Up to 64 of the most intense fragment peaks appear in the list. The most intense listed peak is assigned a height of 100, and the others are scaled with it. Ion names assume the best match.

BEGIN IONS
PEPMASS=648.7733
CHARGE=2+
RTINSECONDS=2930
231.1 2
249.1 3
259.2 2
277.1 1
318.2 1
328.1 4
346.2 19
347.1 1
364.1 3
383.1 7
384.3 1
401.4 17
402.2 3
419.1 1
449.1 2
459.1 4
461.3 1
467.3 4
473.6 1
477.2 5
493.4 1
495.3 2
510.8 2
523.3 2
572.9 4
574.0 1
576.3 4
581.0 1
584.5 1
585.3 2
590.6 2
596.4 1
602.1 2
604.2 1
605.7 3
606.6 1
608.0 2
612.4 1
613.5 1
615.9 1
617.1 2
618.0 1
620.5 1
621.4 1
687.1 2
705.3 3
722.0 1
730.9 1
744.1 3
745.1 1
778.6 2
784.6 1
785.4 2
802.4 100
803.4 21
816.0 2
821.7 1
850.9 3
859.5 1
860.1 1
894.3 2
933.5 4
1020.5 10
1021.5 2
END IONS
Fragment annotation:
576.3 → y5
705.3 → y6 +E
802.4 → y7 +P
933.5 → y8 +M
1020.5 → y9 +S
364.1 → b3 +EFS
785.4 → y7-NH3
259.2 → b2-H2O
346.2 → b3-H2O
477.2 → b4-H2O
249.1 → a2
803.4 → y7 isotope
1021.5 → y9 isotope
Sequences that fit: {"EFSMPEDQDAK": 0.99}
Modifications: none | Monoisotopic mass: 1295.5340 Da | Precursor error: -1.5 ppm | Matched intensity: 62% | Bond coverage: 5 of 10 | Source protein: Protein p102 (P102, Q601M0) | Position in protein: 442-452 | Taxon: Mesomycoplasma hyopneumoniae | Observed mass: 1295.532 Da | Order not fixed by the main ion series: E1-F2, D7-K11

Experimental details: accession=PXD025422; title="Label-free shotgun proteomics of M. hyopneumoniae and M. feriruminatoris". Species in the dataset: Mesomycoplasma hyopneumoniae 232 and Mycoplasma feriruminatoris. Sample conditions: strain: 232; material: cells; medium: Hayflick medium without glucose with 0.5% sodium pyruvate; time: 48 h growth. Digest: trypsin. For these measurements the instrument was LTQ Orbitrap Velos and fragmentation was done by CID. The fragment scans are low resolution (about ±0.5 m/z).